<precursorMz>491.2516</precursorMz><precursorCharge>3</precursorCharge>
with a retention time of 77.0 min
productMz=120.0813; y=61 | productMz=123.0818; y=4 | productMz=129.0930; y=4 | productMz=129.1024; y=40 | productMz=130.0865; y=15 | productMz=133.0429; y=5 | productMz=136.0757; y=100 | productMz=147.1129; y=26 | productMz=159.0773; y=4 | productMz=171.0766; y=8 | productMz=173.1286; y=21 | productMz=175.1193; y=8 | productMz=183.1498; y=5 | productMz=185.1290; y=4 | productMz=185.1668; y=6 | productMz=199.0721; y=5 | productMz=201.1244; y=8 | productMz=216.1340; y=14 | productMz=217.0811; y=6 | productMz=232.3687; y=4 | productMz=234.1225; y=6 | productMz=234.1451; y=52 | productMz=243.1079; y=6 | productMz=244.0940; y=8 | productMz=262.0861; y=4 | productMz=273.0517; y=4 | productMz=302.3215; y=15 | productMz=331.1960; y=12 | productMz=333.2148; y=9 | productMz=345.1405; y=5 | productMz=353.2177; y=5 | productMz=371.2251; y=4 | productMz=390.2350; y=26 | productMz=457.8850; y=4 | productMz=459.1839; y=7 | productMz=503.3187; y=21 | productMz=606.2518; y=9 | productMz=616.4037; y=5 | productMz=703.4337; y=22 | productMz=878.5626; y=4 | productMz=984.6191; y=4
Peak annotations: 136.0757 immonium Y | 120.0813 immonium F | 234.1451 y(2) | 129.1024 y(1)-H2O | 390.2350 y(4) | 147.1129 y(1) | 703.4337 y(7) | 503.3187 y(5) | 173.1286 SL-CO internal | 130.0865 y(1)-NH3 | 216.1340 y(2)-H2O | 606.2518 b(5) | 333.2148 y(3) | 244.0940 DQ internal | 201.1244 SL internal | 459.1839 b(4) | 217.0811 b(2) | 243.1079 QN internal | 616.4037 y(6) | 199.0721 b(2)-H2O | 345.1405 b(3)
Peptide: TDQNFYSLLGVSK [99%]
Elemental formula: C66H102N16O22; Precursor error: -1.7 ppm; Share of listed intensity explained: 81%; Bonds covered: 11 of 12; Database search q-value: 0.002; Organism: Mus musculus; Termini: one end was not made by the enzyme; Order not fixed by the main ion series: T1-D2

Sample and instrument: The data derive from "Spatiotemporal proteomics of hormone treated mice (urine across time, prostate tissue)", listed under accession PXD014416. Species of origin: Mus musculus. The sample: material: prostate; treatment: untreated; time: 8 weeks. Digestion protease: trypsin. Which instrument and fragmentation? Q Exactive and HCD.